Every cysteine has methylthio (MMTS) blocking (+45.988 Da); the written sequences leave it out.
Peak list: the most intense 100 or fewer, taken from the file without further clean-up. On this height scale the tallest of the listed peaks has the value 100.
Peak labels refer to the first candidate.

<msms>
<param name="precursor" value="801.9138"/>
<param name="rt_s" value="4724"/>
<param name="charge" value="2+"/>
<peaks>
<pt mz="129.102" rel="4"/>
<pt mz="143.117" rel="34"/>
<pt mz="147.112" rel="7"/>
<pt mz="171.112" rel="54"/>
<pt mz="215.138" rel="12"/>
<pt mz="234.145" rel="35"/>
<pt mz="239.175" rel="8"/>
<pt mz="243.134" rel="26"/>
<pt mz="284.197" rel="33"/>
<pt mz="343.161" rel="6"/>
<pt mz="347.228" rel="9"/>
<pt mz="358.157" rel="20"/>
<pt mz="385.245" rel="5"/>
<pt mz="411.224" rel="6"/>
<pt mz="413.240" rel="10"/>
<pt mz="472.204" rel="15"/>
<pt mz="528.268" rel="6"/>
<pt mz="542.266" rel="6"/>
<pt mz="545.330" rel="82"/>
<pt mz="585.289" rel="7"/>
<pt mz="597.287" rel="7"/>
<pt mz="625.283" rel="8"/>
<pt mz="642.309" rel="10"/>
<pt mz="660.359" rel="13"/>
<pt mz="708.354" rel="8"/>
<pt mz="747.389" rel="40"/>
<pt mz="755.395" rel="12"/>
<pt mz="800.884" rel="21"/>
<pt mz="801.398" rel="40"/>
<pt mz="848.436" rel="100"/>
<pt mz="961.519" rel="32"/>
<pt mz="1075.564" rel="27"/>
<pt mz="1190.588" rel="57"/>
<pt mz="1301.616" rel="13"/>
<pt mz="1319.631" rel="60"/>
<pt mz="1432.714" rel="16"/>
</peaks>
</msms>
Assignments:
| m/z | ion |
|---|---|
| 129.102 | y1-18 |
| 143.117 | a2 |
| 147.112 | y1 |
| 171.112 | b2 |
| 215.138 | int LT |
| 234.145 | y2 |
| 243.134 | int IE |
| 284.197 | b3 |
| 343.161 | int DNL |
| 347.228 | y3 |
| 385.245 | a4 |
| 413.240 | b4 |
| 472.204 | int IEDN |
| 528.268 | b5 |
| 545.330 | y5 |
| 625.283 | b6-17 |
| 642.309 | b6 |
| 660.359 | y6 |
| 708.354 | y13-17^2+ |
| 747.389 | y7 |
| 755.395 | b7 |
| 848.436 | y8 |
| 961.519 | y9 |
| 1075.564 | y10 |
| 1190.588 | y11 |
| 1301.616 | y12-18 |
| 1319.631 | y12 |
| 1432.714 | y13 |
Rank 1: AVIEDNLTSDPTISK
How sure: very strong, 99%
Modifications: none
Monoisotopic mass: 1601.8148 Da
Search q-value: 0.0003
Protein's organism: Heligmosomoides polygyrus
Neutral mass: 1601.813 Da

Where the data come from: The sample under study is from Heligmosomoides polygyrus bakeri. The sample: material: excretory-secretory products; time: L4 stage (6 days post infection). Digestion enzyme: trypsin. Instrument for these spectra: LTQ Orbitrap Elite.